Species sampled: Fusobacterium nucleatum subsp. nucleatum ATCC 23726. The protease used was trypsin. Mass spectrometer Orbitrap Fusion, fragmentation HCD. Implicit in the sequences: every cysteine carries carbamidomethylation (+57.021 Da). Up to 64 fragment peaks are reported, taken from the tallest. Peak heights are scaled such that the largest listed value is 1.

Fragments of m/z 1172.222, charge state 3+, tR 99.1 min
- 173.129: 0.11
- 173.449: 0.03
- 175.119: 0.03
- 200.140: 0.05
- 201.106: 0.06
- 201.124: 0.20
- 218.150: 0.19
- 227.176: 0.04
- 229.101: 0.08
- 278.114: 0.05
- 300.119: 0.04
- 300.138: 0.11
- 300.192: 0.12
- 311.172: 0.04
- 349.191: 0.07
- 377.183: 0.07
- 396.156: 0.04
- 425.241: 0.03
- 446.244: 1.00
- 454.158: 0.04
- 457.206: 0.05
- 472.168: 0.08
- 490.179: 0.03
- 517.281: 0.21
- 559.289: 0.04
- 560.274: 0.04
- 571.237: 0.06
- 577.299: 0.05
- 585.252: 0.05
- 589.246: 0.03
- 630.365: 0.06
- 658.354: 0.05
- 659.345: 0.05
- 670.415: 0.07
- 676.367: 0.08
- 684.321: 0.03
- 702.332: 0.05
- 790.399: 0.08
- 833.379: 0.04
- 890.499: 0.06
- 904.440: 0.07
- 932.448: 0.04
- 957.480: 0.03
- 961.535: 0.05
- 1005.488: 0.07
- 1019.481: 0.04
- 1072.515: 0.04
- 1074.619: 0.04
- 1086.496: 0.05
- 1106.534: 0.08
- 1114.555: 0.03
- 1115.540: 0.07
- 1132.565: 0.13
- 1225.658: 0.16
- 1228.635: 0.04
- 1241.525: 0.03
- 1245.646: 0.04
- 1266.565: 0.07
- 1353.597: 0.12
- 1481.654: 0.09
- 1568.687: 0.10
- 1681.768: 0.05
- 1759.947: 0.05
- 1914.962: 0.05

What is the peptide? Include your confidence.
TVVYNVNDNILDGSETVISGASCTTNCLAPMAK
Assignment confidence: 99%
Could also be: none

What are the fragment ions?
173.129 (a2), 200.140 (y2-H2O), 201.106 (internal-PM-CO), 201.124 (b2), 218.150 (y2), 227.176 (internal-IL), 229.101 (internal-PM), 278.114 (internal-YN), 300.138 (internal-APM), 300.192 (b3), 349.191 (y3), 377.183 (internal-VYN), 446.244 (y4), 457.206 (internal-NDNI), 517.281 (y5), 559.289 (b5-H2O), 560.274 (b5-NH3), 577.299 (b5), 630.365 (y6), 658.354 (b6-H2O), 659.345 (b6-NH3), 676.367 (b6), 904.440 (y8), 932.448 (y18-H2O²⁺), 1005.488 (y9), 1019.481 (b9), 1106.534 (y10), 1114.555 (b10-H2O), 1115.540 (b10-NH3), 1132.565 (b10), 1245.646 (b11), 1266.565 (y11), 1353.597 (y12), 1481.654 (y14), 1568.687 (y15), 1681.768 (y16)

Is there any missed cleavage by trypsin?
It has none.

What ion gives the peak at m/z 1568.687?
m/z 1568.687 is labelled y15, which refers to the last 15 residues (SGASCTTNCLAPMAK), charge 1+.